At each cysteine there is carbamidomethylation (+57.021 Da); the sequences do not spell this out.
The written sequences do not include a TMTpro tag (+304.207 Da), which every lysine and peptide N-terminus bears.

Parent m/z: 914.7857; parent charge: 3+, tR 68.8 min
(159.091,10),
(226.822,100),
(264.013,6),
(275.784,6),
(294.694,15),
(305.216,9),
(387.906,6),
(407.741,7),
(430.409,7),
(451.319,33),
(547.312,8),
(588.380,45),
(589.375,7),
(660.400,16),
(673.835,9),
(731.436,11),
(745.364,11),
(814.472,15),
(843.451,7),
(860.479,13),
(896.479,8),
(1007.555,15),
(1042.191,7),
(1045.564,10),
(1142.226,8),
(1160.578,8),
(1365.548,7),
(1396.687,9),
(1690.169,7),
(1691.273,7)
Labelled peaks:
ion	m/z
y1 +K	451.319
y2 +H	588.380
y2++	294.694
y6	1045.564
y7 +D	1160.578
y8++ +W	673.835
b2 +QN	547.312
b3 +L	660.400
b4 +A	731.436
b5 +T(fo)	860.479
b6 +F	1007.555
b9 +CQT	1396.687
b5-NH3	843.451
immonium W	159.091
whole tag	305.216
Candidates, best first:
#1 QNLAT(fo)FCQTWDDENVHK 90%
Modifications: formylation on T5 | Calculated mass: 2741.3365 Da | Intensity explained: 51% | Backbone bonds with an ion: 10 of 16 | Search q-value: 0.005 | Precursor neutral mass: 2741.335 Da

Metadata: Proteins were cut into peptides with trypsin. Note that the instrument was Orbitrap Fusion Lumos.